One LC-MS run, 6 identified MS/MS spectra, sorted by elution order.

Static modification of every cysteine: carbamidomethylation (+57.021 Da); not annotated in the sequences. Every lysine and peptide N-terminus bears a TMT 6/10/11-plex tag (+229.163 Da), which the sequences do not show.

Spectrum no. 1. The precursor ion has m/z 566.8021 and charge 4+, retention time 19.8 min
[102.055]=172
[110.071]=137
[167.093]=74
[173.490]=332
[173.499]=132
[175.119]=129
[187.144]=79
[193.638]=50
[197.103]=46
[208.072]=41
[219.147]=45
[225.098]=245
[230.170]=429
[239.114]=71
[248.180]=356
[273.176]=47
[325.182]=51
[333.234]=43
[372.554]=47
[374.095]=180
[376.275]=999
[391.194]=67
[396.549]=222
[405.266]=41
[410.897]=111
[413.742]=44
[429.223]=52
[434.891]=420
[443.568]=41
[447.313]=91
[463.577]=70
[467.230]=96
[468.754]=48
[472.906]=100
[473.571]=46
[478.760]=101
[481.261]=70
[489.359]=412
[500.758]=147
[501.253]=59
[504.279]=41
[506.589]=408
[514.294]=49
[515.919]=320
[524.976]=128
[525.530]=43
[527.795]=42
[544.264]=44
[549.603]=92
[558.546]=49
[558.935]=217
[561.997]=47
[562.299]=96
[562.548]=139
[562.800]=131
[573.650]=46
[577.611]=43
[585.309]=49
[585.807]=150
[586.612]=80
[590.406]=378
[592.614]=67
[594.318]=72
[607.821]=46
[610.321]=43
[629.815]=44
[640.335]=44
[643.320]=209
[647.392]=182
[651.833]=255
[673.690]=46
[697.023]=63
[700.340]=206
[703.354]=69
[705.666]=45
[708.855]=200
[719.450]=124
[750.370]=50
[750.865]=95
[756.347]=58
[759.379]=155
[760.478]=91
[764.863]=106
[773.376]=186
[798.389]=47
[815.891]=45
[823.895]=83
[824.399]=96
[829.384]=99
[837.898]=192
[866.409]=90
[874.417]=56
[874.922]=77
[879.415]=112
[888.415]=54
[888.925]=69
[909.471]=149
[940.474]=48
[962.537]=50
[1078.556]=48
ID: RGETSGRVDDNEETIK
Confidence in the match: confident
Other possibilities: none close
Assigned peaks: 102.055: imm(E) | 193.638: b1^2 | 230.170: cleaved tag | 325.182: b7^3 | 376.275: y1 | 396.549: b9^3 | 434.891: b10^3 | 472.906: b11^3 | 478.760: b7-NH3^2 | 489.359: y2 | 515.919: b12^3 | 558.935: b13^3 | 562.299: precursor-H2O^4 | 562.548: precursor-NH3^4 | 562.800: precursor-NH3^4 iso1 | 585.309: b9-H2O^2 | 585.807: b9-NH3^2 | 590.406: y3 | 592.614: b14^3 | 594.318: b9^2 | 643.320: b10-NH3^2 | 651.833: b10^2 | 700.340: b11-NH3^2 | 708.855: b11^2 | 719.450: y4 | 764.863: b12-NH3^2 | 773.376: b12^2 | 829.384: b13-NH3^2 | 837.898: b13^2 | 879.415: b14-H2O^2 | 888.415: b14^2 | 962.537: y6

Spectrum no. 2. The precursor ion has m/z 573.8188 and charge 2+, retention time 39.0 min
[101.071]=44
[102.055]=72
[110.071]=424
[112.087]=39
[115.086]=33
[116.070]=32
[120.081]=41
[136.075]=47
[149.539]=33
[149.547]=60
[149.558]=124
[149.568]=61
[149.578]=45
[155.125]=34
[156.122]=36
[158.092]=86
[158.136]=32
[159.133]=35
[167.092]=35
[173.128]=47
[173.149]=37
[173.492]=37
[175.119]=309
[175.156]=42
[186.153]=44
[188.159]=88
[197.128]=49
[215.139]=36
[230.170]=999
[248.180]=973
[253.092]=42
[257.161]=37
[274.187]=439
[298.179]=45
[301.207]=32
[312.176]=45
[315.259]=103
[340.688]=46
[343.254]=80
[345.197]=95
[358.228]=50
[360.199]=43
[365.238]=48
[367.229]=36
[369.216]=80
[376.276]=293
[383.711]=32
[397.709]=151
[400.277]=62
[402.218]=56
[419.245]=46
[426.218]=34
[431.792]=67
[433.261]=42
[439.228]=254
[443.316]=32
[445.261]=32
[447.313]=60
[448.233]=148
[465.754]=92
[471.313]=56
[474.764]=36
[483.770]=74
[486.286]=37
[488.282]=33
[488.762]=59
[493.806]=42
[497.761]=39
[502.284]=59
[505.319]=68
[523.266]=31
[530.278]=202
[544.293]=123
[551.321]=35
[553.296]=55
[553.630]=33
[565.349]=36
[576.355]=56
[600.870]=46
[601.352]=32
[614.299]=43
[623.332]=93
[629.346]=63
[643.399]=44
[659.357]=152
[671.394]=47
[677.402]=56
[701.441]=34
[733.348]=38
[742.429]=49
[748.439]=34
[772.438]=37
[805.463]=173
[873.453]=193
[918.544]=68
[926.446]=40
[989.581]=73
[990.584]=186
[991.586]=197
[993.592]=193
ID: GASVDVDVR
Confidence in the match: fairly confident
Other possibilities: none close
Assigned peaks: 112.087: imm(R-NH3) | 158.092: y1-NH3 | 175.119: y1 | 230.170: cleaved tag | 257.161: y2-NH3 | 274.187: y2 | 358.228: b2 | 445.261: b3 | 488.282: y4 | 659.357: b5 | 873.453: b7
Further peaks fit a co-eluting peptide: LGATAEK (2+), giving 376.276: y1 | 400.277: b2 | 471.313: b3 | 505.319: y2 | 576.355: y3 | 643.399: b5 | 677.402: y4 | 748.439: y5 | 772.438: b6 | 805.463: y6

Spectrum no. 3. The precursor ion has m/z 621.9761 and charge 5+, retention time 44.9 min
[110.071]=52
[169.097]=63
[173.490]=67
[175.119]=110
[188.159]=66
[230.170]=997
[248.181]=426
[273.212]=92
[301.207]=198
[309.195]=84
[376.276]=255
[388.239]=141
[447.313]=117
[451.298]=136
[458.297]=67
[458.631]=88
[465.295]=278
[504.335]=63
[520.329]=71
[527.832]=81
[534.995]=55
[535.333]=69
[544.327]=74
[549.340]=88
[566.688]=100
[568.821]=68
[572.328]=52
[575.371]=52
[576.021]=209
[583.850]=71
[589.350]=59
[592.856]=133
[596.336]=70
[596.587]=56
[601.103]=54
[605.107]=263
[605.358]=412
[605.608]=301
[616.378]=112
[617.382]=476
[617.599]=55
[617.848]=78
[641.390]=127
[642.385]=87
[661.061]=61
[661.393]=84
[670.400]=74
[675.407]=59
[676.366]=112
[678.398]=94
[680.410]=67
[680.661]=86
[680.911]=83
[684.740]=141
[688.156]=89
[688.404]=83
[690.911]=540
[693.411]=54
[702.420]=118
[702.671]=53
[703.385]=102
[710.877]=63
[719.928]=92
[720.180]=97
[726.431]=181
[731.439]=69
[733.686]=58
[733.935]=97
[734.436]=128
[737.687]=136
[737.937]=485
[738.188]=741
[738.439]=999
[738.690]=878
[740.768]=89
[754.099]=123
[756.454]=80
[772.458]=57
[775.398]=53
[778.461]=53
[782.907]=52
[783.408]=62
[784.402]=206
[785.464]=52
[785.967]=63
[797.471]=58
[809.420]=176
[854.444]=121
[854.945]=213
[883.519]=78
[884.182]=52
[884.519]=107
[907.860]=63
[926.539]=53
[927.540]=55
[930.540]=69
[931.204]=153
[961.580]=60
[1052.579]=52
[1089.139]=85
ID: ASPSKPASPSKPASAPAIRPGSK
Confidence in the match: confident
Other possibilities: none close
Assigned peaks: 230.170: cleaved tag | 273.212: a1 | 301.207: b1 | 309.195: y4^2 | 376.276: y1 | 388.239: b2 | 465.295: b5^2 | 520.329: y3 | 527.832: y8^2 | 535.333: internal-PAIRP | 544.327: a4 | 549.340: b7^2 | 572.328: b4 | 576.021: b11^3 | 583.850: b8-H2O^2 | 592.856: b8^2 | 617.382: y4 | 642.385: y11^2 | 661.061: b14^3 | 661.393: b14^3 iso1 | 670.400: y16^3 | 684.740: b15^3 | 690.911: y12^2 | 726.431: y18^3 | 740.768: b17^3 | 756.454: y5-NH3 | 778.461: b18^3 | 797.471: internal-PSKPAS | 961.580: y15^2 | 1089.139: y18^2

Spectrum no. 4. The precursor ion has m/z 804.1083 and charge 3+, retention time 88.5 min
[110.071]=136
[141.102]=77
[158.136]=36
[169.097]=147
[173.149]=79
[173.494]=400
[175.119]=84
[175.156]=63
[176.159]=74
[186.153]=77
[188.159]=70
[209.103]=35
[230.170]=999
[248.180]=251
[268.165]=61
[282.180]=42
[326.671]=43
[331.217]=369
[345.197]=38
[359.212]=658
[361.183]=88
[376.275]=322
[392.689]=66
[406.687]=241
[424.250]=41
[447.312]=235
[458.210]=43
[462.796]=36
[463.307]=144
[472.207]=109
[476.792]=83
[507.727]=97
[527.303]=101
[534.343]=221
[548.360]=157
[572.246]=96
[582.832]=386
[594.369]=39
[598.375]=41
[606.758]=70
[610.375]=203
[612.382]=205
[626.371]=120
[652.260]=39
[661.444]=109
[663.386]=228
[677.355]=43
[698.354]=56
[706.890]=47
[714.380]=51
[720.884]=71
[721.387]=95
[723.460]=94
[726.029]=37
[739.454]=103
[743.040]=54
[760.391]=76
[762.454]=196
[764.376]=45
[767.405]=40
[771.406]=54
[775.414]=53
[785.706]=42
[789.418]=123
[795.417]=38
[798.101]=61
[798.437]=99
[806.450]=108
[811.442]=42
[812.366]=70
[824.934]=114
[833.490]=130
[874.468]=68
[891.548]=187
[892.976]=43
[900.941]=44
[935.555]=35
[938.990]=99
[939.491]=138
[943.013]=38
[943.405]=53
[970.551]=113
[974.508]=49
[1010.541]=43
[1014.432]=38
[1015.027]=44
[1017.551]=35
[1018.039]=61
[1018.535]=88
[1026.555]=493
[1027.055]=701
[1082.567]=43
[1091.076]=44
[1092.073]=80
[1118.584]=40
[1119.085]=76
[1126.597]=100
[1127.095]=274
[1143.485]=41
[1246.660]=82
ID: EPAVIGRPDFEHAVEASK
Confidence in the match: confident
Other possibilities: none close
Assigned peaks: 110.071: imm(H) | 230.170: cleaved tag | 268.165: internal-PAV | 331.217: a1 | 359.212: b1 | 376.275: y1 | 463.307: y2 | 476.792: b7^2 | 527.303: b3 | 534.343: y3 | 582.832: b9^2 | 594.369: internal-PAVIGR | 598.375: a4 | 626.371: b4 | 663.386: y4 | 720.884: b11^2 | 721.387: b11^2 iso1 | 739.454: b5 | 762.454: y5 | 789.418: b12^2 | 798.101: precursor-H2O^3 | 798.437: precursor-NH3^3 | 824.934: b13^2 | 833.490: y6 | 874.468: b14^2 | 892.976: y14^2 | 935.555: b7-NH3 | 938.990: b15^2 | 939.491: b15^2 iso1 | 970.551: y7 | 974.508: b16^2 | 1017.551: y17-H2O^2 | 1026.555: y17^2 | 1027.055: y17^2 iso1 | 1082.567: y8-NH3 | 1246.660: y9

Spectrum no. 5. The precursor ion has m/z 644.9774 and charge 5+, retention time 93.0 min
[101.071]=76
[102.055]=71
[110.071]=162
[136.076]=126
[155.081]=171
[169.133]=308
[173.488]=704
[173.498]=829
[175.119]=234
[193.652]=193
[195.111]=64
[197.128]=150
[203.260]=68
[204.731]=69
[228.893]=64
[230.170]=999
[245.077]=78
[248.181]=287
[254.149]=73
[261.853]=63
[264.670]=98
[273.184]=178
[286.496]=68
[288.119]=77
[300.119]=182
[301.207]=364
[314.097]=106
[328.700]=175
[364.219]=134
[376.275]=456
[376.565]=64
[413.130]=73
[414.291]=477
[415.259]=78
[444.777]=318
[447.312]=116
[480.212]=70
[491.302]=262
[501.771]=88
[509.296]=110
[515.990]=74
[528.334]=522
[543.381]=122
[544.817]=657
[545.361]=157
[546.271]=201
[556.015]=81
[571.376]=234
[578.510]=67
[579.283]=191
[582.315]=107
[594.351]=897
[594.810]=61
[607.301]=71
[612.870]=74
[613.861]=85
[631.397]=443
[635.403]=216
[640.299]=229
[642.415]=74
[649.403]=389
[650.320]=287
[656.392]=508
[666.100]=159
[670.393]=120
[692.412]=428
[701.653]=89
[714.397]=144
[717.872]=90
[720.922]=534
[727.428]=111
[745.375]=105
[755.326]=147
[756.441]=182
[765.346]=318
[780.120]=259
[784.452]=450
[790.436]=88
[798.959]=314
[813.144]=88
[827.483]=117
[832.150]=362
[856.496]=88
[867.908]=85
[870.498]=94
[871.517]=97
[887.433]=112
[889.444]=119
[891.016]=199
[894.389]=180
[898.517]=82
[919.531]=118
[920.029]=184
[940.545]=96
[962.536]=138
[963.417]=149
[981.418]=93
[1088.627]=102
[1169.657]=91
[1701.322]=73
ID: AINQAGVGKPSDLAGPVVAETRPGTK
Confidence in the match: confident
Other possibilities: none close
Assigned peaks: 101.071: imm(Q) | 102.055: imm(E) | 155.081: internal-GP | 169.133: internal-PV-CO | 197.128: internal-PV | 230.170: cleaved tag | 254.149: internal-GPV | 300.119: internal-PSD | 301.207: b1 | 376.275: y1 | 414.291: b2 | 444.777: y6^2 | 509.296: y7^2 | 528.334: b3 | 544.817: y8^2 | 571.376: internal-GVGK | 594.351: y9^2 | 631.397: y4 | 649.403: b9^2 | 656.392: b4 | 692.412: y11^2 | 720.922: y12^2 | 727.428: b5 | 756.441: y13^2 | 780.120: y19^3 | 784.452: b6 | 798.959: b12^2 | 813.144: y20^3 | 832.150: y21^3 | 870.498: y15^2 | 871.517: y6-NH3 | 891.016: b14^2 | 898.517: y23^3 | 919.531: b15^2 | 920.029: b15^2 iso1 | 940.545: b8 | 962.536: y17^2 | 1088.627: y8

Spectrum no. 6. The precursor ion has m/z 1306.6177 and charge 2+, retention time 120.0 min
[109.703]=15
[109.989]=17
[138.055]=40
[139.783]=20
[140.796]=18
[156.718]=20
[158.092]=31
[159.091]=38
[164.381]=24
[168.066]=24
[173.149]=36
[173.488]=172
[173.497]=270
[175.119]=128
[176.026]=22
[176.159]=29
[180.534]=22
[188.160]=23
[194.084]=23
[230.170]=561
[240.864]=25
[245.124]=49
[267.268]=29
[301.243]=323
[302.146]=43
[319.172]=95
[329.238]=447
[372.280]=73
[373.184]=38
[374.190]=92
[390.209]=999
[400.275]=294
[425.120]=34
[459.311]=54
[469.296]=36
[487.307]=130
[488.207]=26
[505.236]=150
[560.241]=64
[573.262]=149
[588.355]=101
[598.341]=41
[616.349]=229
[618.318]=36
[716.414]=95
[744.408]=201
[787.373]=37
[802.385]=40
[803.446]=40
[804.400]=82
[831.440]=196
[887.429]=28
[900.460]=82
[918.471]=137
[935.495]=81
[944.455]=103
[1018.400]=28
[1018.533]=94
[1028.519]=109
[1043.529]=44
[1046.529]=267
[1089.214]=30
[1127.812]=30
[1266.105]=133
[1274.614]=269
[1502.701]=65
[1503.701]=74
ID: VASEQSSQPTCTVGM(+15.99)WIDAGSR
Confidence in the match: confident
Other possibilities: none close
Assigned peaks: 158.092: y1-NH3 | 159.091: imm(W) | 175.119: y1 | 230.170: cleaved tag | 245.124: y2-NH3 | 301.243: a1 | 302.146: y3-NH3 | 319.172: y3 | 329.238: b1 | 372.280: a2 | 373.184: y4-NH3 | 390.209: y4 | 400.275: b2 | 459.311: a3 | 469.296: b3-H2O | 487.307: b3 | 488.207: y5-NH3 | 505.236: y5 | 588.355: a4 | 598.341: b4-H2O | 616.349: b4 | 618.318: y6 | 716.414: a5 | 744.408: b5 | 787.373: y7-NH3 | 803.446: a6 | 804.400: y7 | 831.440: b6 | 900.460: b7-H2O | 918.471: b7 | 944.455: y9-CH4SO | 1018.533: a8 | 1028.519: b8-H2O | 1043.529: y10-CH4SO | 1046.529: b8 | 1274.614: precursor-CH4SO^2 | 1502.701: y14-CH4SO | 1503.701: y14-CH4SO iso1

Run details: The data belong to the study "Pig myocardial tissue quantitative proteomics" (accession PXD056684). Species of origin: Sus scrofa domesticus. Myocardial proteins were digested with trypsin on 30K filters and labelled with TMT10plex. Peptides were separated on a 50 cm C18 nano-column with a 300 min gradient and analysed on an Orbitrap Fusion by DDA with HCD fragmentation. Sample details: strain: Large White; material: myocardial tissue. The proteins underwent trypsin digestion. The peptide ions were fragmented by HCD; the mass spectrometer was Orbitrap Fusion.